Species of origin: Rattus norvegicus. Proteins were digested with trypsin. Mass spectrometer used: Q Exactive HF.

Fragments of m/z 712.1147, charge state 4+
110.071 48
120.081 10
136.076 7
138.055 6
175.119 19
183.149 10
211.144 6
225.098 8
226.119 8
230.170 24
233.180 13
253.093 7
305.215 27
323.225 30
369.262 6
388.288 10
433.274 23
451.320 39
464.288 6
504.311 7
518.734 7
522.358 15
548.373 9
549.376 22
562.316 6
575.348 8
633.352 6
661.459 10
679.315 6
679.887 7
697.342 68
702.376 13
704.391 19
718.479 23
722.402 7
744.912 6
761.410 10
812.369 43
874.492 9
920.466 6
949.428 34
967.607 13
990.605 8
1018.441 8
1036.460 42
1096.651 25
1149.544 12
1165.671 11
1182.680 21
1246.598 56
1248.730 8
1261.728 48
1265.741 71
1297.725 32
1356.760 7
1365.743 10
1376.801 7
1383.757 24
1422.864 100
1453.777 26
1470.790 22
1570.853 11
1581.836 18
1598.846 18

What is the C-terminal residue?
R, that is, arginine.

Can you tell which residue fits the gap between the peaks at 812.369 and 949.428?
The gap amounts to 137.059; the matching residue is histidine (H) at residue mass 137.059.

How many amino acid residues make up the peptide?
20 residues.

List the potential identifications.
  (+304.21)-K(+304.21)TEESNSSQPLSHDGGFFNR - 99%

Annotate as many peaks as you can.
mz,ion
697.342,y(6)
1246.598,y(11)
110.071,imm. H
812.369,y(7)
1036.460,y(9)
949.428,y(8)
1297.725,b(6)
305.215,tag ion
1453.777,b(8)-H2O
1096.651,b(4)
175.119,y(1)
1581.836,b(9)-H2O
967.607,b(3)
1149.544,y(10)
1165.671,b(5)-H2O
120.081,imm. F
1018.441,y(9)-H2O
518.734,y(9)(2+)
369.262,b(1)(2+)
679.315,y(12)-NH3(2+)
Another precursor seems to contribute: (+304.21)-QAAEGPLK(+304.21)/2 at m/z 711.43, with y(1) 451.320, b(2) 504.311, b(3) 575.348, y(3) 661.459, b(4) 704.391, y(4) 718.479, b(5) 761.410